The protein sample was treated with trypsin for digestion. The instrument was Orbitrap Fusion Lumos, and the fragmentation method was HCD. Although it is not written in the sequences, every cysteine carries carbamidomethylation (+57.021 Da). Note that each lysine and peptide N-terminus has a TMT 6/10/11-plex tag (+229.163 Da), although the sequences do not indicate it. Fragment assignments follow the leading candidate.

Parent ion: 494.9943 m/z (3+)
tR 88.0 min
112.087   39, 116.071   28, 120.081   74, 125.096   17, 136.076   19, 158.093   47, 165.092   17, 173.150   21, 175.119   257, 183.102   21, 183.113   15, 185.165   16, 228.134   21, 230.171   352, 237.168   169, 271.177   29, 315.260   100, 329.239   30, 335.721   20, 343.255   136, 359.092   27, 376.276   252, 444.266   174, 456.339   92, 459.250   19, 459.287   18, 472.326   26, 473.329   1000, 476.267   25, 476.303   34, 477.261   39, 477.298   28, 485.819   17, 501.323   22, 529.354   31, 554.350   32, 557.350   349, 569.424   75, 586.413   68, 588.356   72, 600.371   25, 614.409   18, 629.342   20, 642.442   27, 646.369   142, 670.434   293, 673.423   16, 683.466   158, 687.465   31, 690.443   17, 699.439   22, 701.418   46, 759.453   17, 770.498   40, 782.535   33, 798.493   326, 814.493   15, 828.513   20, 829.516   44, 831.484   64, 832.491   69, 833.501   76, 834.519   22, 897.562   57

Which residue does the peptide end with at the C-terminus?
It is lysine (K).

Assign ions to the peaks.
QV internal at 228.134 | whole tag at 230.171 | y2++ at 237.168 | b1 at 329.239 | y1 at 376.276 | b2 at 444.266 | y2 at 473.329 | a3 at 529.354 | b3 at 557.350 | y3 at 586.413 | a4 at 642.442 | b4 at 670.434 | a5 at 770.498 | b5 at 798.493 | b6 at 897.562

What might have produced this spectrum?
#1 VDILQVLPK 99%

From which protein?
Probable 2-phosphosulfolactate phosphatase (comB, Q31K00), residues 230 to 238.

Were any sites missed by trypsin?
None present.

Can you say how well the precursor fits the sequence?
Compared with the calculated m/z (494.9935), the error amounts to +1.6 ppm.